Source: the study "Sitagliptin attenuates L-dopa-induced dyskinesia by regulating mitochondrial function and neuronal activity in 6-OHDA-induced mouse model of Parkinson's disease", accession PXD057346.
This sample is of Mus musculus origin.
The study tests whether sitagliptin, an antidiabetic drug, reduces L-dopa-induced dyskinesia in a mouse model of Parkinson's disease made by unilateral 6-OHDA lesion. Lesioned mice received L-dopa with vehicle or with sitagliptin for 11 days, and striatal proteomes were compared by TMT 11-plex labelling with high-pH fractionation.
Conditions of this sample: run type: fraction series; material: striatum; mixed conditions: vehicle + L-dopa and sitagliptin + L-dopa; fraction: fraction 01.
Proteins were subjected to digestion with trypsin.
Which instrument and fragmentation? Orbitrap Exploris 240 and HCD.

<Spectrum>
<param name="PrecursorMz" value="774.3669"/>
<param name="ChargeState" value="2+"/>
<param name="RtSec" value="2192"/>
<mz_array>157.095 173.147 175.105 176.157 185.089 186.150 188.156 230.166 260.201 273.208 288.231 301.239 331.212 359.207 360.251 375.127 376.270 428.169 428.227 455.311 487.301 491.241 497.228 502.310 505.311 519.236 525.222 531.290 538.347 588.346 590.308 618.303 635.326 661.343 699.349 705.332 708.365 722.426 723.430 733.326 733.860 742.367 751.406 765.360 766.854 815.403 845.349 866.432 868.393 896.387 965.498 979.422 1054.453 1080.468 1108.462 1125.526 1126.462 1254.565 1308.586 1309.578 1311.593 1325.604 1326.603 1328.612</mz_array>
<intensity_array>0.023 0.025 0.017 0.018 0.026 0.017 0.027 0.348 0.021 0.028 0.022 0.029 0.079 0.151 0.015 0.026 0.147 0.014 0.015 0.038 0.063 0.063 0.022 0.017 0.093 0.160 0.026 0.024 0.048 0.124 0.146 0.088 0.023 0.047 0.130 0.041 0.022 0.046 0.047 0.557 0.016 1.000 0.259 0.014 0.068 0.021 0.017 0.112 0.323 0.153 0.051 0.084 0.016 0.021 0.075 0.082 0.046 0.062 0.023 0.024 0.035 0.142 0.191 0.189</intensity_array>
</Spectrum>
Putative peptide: [TMT6plex]-EC[Carbamidomethyl]VDYM[Oxidation]EK[TMT6plex] [confident, 99%]
Modified residues: a TMT 6/10/11-plex tag on the N-terminus, carbamidomethylation on C2, oxidation on M6 and a TMT 6/10/11-plex tag on K8 | Formula: C60[13C]8H108N12[15N]2O22S2 | Precursor mass error: -14.2 ppm | Explained intensity: 72% | Bonds covered: 7 of 7 | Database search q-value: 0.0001 | Species: Mus musculus | Residues whose order the peaks leave open: none
Matched peaks: 230.166 cleaved tag; 331.212 a1; 359.207 b1; 375.127 internal C[Carbamidomethyl]VD; 376.270 y1; 487.301 y2-H2O; 491.241 a2; 505.311 y2; 519.236 b2; 588.346 y3-CH4SO; 590.308 a3; 618.303 b3; 705.332 a4; 733.326 b4; 742.367 prec-CH4SO++; 751.406 y4-CH4SO; 765.360 prec-H2O++; 815.403 y4; 866.432 y5-CH4SO; 868.393 a5; 896.387 b5; 965.498 y6-CH4SO; 979.422 b6-CH4SO; 1108.462 b7-CH4SO; 1125.526 y7-CH4SO